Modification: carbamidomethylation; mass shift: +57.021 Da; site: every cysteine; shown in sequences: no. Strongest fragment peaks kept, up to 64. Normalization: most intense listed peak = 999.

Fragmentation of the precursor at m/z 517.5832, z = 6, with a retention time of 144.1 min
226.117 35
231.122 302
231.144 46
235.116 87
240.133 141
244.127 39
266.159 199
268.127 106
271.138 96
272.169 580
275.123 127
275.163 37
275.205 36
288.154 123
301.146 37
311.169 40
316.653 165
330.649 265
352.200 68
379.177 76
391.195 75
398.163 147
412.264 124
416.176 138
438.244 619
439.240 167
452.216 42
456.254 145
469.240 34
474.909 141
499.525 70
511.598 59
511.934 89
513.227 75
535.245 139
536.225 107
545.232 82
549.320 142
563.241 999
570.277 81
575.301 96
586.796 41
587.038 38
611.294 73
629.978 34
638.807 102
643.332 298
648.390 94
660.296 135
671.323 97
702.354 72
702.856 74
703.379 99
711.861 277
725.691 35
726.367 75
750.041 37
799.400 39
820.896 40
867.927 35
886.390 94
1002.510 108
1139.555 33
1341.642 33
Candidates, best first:
1) GDKDFPPAAAQVAHQKPHASMDKHPS[+79.9663]PR 0.90
Chemical formula: C131H203N42O42PS
Precursor mass error: +1.8 ppm
Matched intensity: 55%
Bond coverage: 7 of 27
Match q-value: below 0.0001
Protein match: Death-associated protein 1 (DAP, H9FQM1)
Position in protein: 66-93
Species: Macaca mulatta
Precursor neutral mass: 3099.456 Da
Stretches of unproven order: G1-K3, A8-H24, P25-S26, P27-R28
Fragment assignments:
y2+	272.17
y4+	536.23
b3+	301.15
b4+	416.18
b5+	563.24
b6+	660.30
b6++	330.65
b7++	379.18
y4-H3PO4+	438.24
y5-H3PO4+	575.30
y5-H3PO4++	288.15
y6-H3PO4++	352.20
y12-H3PO4+	1341.64
y12-H3PO4++	671.32
y14-H3PO4++	799.40
y15-H3PO4++	867.93
b4-H2O+	398.16
b5-H2O+	545.23
a5+	535.25
int. PH	235.12
int. PAA	240.13
int. DK	244.13
int. KH	266.16
int. AAQ	271.14
int. PAAA	311.17
int. KDF	391.20

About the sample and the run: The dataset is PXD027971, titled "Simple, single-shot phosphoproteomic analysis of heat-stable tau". The study covers Macaca mulatta and Rattus norvegicus. Conditions of this sample: material: dorsolateral prefrontal cortex; time: 25.3 years of age; age group: aged; extract: heat-stable fraction, TiO2 phosphopeptide enrichment. Cleaved with trypsin. Instrument | Q Exactive.